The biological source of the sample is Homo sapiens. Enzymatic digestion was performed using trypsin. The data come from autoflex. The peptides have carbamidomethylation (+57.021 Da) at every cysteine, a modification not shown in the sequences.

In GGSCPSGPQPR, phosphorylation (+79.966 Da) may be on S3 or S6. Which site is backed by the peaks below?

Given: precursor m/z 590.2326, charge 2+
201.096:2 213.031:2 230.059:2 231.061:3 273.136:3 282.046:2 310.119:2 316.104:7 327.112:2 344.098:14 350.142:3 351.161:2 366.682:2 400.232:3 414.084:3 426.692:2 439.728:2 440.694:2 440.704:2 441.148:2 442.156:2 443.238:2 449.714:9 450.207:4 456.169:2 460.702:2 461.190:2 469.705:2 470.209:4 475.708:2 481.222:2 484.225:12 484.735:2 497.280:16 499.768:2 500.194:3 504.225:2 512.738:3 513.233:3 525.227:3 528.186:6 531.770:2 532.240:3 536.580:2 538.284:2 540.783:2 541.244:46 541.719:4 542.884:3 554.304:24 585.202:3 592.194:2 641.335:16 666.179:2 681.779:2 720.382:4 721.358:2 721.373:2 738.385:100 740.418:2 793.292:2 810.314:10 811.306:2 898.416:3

The modification lies on S3, hence GGS[+79.9663]CPSGPQPR. Localization to S3 is in line with y8(2+) at 449.714, y6 at 641.335 and y7 at 738.385; localization to S6 is not.

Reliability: very strong
Ions assigned:
y3: 400.23
y4: 497.28
y5: 554.30
y6: 641.34
y7: 738.39
y8: 898.42
y8(2+): 449.71
b3: 282.05
y7-H2O: 720.38
y7-NH3: 721.36
y8-H2O(2+): 440.70
y9-H3PO4(2+): 484.23
y10-H3PO4(2+): 512.74
b4-H3PO4: 344.10
b5-H3PO4: 441.15
b6-H3PO4: 528.19
b7-H3PO4: 585.20
b9-H3PO4: 810.31
prec-H3PO4(2+): 541.24